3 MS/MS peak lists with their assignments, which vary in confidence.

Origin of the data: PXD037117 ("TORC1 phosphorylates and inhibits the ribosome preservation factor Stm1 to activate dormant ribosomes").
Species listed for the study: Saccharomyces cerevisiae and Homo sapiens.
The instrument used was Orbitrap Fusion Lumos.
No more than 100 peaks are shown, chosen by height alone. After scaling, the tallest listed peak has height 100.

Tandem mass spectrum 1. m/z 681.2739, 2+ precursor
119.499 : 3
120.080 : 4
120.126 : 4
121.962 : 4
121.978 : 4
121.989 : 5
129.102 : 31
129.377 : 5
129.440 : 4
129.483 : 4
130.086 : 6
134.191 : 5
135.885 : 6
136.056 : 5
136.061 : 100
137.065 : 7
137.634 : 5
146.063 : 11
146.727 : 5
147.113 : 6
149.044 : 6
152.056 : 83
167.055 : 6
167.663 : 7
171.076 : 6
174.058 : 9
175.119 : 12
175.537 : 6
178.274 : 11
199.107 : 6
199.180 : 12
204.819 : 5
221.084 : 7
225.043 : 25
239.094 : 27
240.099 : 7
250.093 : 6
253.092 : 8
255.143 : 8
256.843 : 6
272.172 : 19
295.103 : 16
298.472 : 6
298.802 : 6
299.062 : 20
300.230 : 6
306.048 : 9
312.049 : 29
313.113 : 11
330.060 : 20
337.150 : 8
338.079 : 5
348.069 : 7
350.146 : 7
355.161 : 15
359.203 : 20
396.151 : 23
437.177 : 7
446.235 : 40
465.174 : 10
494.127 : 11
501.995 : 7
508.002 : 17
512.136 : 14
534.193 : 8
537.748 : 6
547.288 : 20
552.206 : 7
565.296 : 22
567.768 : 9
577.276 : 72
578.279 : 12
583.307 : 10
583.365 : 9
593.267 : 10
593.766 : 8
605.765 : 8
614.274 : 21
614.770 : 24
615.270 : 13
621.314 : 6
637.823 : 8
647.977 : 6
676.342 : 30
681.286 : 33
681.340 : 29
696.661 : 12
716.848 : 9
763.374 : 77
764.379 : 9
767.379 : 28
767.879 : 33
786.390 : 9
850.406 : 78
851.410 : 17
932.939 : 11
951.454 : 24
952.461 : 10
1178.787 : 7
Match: [+42.0106]-SS[+79.9663]NTSSVMSSPR - fair; [+42.0106]-S[+79.9663]SNTSSVMSSPR - speculative
The peaks do not settle the modification site.
Annotation (first sequence): 175.119 y1 | 272.172 y2 | 359.203 y3 | 446.235 y4 | 577.276 y5 | 676.342 y6 | 763.374 y7 | 850.406 y8 | 951.454 y9 | 512.136 b4 | 255.143 y2-NH3 | 567.768 y11-H3PO4²⁺ | 313.113 b3-H3PO4 | 494.127 b4-H2O | 578.279 y5 isotope | 764.379 y7 isotope | 851.410 y8 isotope | 952.461 y9 isotope

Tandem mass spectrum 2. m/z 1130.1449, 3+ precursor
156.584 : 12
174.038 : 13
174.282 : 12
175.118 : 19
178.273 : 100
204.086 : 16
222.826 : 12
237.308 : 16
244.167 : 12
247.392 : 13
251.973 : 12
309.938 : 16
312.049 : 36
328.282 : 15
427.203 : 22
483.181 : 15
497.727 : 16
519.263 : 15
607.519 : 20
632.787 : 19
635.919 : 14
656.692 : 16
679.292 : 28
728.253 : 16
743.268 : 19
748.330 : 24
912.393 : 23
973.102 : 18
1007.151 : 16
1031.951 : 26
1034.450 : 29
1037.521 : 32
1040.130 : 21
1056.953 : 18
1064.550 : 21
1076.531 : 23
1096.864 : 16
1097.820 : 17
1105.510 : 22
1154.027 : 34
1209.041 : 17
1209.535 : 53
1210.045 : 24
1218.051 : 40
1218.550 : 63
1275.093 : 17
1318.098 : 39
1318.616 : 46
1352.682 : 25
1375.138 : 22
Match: no peptide assigned

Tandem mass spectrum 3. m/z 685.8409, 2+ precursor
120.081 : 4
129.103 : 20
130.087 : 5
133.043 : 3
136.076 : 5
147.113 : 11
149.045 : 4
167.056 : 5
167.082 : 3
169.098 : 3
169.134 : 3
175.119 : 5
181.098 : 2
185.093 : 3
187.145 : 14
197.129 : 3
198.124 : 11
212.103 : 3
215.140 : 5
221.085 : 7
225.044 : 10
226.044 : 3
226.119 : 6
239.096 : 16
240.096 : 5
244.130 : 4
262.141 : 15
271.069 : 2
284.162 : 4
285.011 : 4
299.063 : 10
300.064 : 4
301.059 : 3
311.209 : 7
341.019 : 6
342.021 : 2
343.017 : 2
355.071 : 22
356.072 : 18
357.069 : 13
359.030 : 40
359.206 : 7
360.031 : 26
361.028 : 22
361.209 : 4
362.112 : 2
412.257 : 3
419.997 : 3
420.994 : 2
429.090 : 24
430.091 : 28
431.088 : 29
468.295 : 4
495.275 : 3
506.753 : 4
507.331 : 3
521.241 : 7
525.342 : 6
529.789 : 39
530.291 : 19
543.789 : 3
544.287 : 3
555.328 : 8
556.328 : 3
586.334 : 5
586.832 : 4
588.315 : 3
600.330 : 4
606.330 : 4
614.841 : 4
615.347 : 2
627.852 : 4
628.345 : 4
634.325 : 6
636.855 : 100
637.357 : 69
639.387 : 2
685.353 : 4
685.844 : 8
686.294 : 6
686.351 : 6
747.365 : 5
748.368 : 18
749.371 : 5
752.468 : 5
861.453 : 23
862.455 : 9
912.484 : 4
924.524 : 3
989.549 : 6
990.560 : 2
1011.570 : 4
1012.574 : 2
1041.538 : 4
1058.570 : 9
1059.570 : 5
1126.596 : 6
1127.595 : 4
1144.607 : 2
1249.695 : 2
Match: TLS[+79.9663]KLNLC[+57.0215]VDK - firm
Formula: C55H100N15O21PS; Matched intensity: 50%; Residues whose order the peaks leave open: T1-L2
Annotation: 147.113 y1 | 262.141 y2 | 361.209 y3 | 521.241 y4 | 634.325 y5 | 748.368 y6 | 861.453 y7 | 989.549 y8 | 495.275 y8²⁺ | 215.140 b2 | 129.103 y1-H2O | 130.087 y1-NH3 | 244.130 y2-H2O | 1058.570 y9-H3PO4 | 529.789 y9-H3PO4²⁺ | 586.334 y10-H3PO4²⁺ | 197.129 b2-H2O | 284.162 b3-H3PO4 | 412.257 b4-H3PO4 | 525.342 b5-H3PO4 | 639.387 b6-H3PO4 | 752.468 b7-H3PO4 | 1011.570 b9-H3PO4 | 1126.596 b10-H3PO4 | 187.145 a2 | 636.855 parent-H3PO4²⁺ | 685.844 parent²⁺ | 133.043 imm. C(cam) | 530.291 y9-H3PO4²⁺ isotope | 586.832 y10-H3PO4²⁺ isotope | 637.357 parent-H3PO4²⁺ isotope | 686.351 parent²⁺ isotope | 749.371 y6 isotope | 862.455 y7 isotope | 990.560 y8 isotope | 1012.574 b9-H3PO4 isotope | 1059.570 y9-H3PO4 isotope | 1127.595 b10-H3PO4 isotope